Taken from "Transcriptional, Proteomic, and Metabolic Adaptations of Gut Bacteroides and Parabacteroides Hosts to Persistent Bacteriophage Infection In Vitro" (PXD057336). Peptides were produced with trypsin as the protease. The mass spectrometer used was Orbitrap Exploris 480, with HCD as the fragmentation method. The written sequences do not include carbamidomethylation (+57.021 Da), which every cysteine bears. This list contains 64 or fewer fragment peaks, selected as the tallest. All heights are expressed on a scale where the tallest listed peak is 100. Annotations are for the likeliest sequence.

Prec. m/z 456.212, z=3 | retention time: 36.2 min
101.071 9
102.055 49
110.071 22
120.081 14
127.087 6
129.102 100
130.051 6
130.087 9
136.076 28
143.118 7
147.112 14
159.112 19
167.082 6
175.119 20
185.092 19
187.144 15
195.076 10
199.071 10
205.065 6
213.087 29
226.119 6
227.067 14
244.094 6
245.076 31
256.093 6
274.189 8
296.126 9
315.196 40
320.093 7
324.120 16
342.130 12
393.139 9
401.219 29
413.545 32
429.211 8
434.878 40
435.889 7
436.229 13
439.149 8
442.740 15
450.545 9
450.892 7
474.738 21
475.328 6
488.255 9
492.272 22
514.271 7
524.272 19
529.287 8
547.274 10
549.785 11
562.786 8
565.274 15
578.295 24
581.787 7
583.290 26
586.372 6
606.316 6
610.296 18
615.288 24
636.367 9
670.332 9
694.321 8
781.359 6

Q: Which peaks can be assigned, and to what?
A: y1+ +R 175.119, y5++ 315.196, y7++ +GD 401.219, y8++ +M[Oxidation] 474.738, y9++ +V 524.272, y10++ +D 581.787, y11++ +G 610.296, b2+ +M[Oxidation]G 205.065, b3+ +D 320.093, y8-CH4SO++ 442.740, y9-CH4SO++ 492.272, y10-CH4SO++ 549.785, y11-CH4SO++ 578.295, b3-CH4SO+ 256.093, parent-CH4SO+++ 434.878, imm Q 101.071

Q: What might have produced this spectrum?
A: M[Oxidation]GDVM[Oxidation]GDLQGRR
How sure: 0.99
Other contenders: none in contention

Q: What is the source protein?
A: Elongation factor G (BT_2167, Q8A5S1, Bacteroides thetaiotaomicron), residues 637 to 648; it is shared, with other genes numbering 8.

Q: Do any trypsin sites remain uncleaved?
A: 1 missed, following R11.

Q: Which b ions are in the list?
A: b2 and b3.